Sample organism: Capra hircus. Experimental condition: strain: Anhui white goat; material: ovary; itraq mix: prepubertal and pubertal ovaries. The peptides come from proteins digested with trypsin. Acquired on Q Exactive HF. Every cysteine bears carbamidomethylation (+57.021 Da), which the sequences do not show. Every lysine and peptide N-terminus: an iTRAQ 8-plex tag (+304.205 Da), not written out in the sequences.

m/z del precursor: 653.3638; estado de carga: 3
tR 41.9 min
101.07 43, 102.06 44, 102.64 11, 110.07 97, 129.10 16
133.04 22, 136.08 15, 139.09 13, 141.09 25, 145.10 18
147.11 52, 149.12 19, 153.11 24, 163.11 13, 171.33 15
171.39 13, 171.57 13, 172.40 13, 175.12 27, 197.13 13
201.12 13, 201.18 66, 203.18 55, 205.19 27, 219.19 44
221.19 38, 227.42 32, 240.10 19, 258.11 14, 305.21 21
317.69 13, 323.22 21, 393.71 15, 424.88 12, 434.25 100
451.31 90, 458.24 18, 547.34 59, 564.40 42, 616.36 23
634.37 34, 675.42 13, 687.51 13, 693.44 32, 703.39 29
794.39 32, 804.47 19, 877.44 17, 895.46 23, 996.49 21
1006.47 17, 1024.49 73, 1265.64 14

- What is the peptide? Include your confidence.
  ELSCTELQELK - confident

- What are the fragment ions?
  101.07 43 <Q immonium>, 102.06 44 <E immonium>, 102.64 11 <unassigned>, 110.07 97 <unassigned>, 129.10 16 <unassigned>
133.04 22 <C(cam) immonium>, 136.08 15 <unassigned>, 139.09 13 <unassigned>, 141.09 25 <unassigned>, 145.10 18 <unassigned>
147.11 52 <unassigned>, 149.12 19 <unassigned>, 153.11 24 <unassigned>, 163.11 13 <unassigned>, 171.33 15 <unassigned>
171.39 13 <unassigned>, 171.57 13 <unassigned>, 172.40 13 <unassigned>, 175.12 27 <unassigned>, 197.13 13 <unassigned>
201.12 13 <unassigned>, 201.18 66 <unassigned>, 203.18 55 <unassigned>, 205.19 27 <unassigned>, 219.19 44 <unassigned>
221.19 38 <unassigned>, 227.42 32 <unassigned>, 240.10 19 <unassigned>, 258.11 14 <unassigned>, 305.21 21 <intact tag>
317.69 13 <unassigned>, 323.22 21 <unassigned>, 393.71 15 <unassigned>, 424.88 12 <unassigned>, 434.25 100 <b1>
451.31 90 <y1>, 458.24 18 <unassigned>, 547.34 59 <b2>, 564.40 42 <y2>, 616.36 23 <b3-H2O>
634.37 34 <b3>, 675.42 13 <y3-H2O>, 687.51 13 <unassigned>, 693.44 32 <y3>, 703.39 29 <unassigned>
794.39 32 <b4>, 804.47 19 <y4-NH3>, 877.44 17 <b5-H2O>, 895.46 23 <b5>, 996.49 21 <a6>
1006.47 17 <b6-H2O>, 1024.49 73 <b6>, 1265.64 14 <b8>

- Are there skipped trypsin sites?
  Missed cleavages: none.

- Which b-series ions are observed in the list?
  b1, b2, b3, b4, b5, b6 and b8.

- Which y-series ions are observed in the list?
  y1, y2 and y3.